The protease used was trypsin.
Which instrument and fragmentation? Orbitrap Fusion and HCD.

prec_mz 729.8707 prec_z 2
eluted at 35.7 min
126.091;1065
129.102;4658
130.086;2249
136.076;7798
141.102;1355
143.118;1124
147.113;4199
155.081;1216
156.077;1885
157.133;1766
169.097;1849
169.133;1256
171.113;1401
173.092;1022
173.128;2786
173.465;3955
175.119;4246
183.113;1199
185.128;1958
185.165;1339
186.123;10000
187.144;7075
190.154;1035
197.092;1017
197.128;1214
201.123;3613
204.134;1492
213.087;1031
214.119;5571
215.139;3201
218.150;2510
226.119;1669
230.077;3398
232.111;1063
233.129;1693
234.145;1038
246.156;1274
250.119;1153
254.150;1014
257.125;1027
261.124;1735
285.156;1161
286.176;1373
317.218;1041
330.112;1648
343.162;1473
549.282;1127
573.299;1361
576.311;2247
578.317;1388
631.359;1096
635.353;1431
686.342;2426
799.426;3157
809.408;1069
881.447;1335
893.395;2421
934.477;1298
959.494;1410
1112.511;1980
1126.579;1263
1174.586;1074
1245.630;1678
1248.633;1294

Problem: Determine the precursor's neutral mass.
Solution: The value is 1457.727 Da, the product of (m/z − 1.00728) and 2.

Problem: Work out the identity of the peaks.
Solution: 186.123: a2 | 214.119: b2 | 129.102: y1-H2O | 147.113: y1 | 201.123: y2-NH3 | 218.150: y2 | 130.086: y1-NH3 | 1245.630: y11 | 959.494: y8 | 285.156: b3 | 631.359: y5 | 1174.586: y10 | 197.092: b2-NH3

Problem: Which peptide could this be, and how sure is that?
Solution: {"NVANTDNVNWIAK": 0.99}

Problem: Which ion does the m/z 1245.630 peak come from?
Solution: The peak at m/z 1245.630 is y11: the last 11 residues (ANTDNVNWIAK), charge 1+.

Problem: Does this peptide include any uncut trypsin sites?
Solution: No.